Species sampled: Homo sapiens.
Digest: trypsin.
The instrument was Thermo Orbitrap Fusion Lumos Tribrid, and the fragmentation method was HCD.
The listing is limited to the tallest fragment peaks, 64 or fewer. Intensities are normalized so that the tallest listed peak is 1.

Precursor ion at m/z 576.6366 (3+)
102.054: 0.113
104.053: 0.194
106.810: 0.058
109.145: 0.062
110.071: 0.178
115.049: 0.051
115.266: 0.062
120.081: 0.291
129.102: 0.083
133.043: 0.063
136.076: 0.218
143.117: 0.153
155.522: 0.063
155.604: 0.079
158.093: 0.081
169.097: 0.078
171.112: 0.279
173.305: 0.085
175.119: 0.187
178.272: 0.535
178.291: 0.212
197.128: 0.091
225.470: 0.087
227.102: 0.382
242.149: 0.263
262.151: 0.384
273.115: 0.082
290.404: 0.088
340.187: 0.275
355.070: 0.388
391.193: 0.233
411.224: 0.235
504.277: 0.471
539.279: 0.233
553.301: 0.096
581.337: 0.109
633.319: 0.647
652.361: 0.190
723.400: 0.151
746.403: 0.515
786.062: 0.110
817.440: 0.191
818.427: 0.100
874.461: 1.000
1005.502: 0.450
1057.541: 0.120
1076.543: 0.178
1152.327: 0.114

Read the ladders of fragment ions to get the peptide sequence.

A neutral mass of 1726.888 Da follows from the precursor at m/z 576.6366 with charge 3+.

The y-ion series, read from the C-terminus, with a start of 19.018 (water plus a proton):
y1 175.119: +156.101 = R
y2 262.151: +87.032 = S
y3 391.193: +129.042 = E
y4 504.277: +113.084 = L/I
y5 633.319: +129.042 = E
y6 746.403: +113.084 = L/I
y7 817.440: +71.037 = A
y8 874.461: +57.021 = G
y9 1005.502: +131.041 = M
y10 1076.543: +71.041 = A
What is left from the last y ion to MH+: 651.35 = a gap (residues unknown)

b ladder, starting at 1.007 for a proton, read from the N-terminus:
b2 171.112: +170.105 = a gap that fits A + V, or G + L/I (order open)
b3 242.149: +71.037 = A
b ion 539.279: +297.130 = a gap (residues unknown)
b ion 652.361: +113.082 = L/I
b ion 723.400: +71.039 = A

Partial sequence: <170.105>A<297.130>LAMGALELESR. L = Leu or Ile.

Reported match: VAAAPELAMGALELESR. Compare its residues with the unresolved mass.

VA weighs 170.106, for the gap of 170.105.
APE weighs 297.132, for the gap of 297.130.
Its calculated mass is 1726.892 Da, and the precursor gives 1726.888.

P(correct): 99%
Peak labels: 175.119 y1, 262.151 y2, 391.193 y3, 504.277 y4, 633.319 y5, 746.403 y6, 817.440 y7, 874.461 y8, 1005.502 y9, 1076.543 y10, 171.112 b2, 242.149 b3, 539.279 b6, 652.361 b7, 723.400 b8, 158.093 y1-NH3, 143.117 a2, 169.097 int(AP), 227.102 int(PE), 340.187 int(PEL), 411.224 int(APEL), 102.054 imm. E, 104.053 imm. M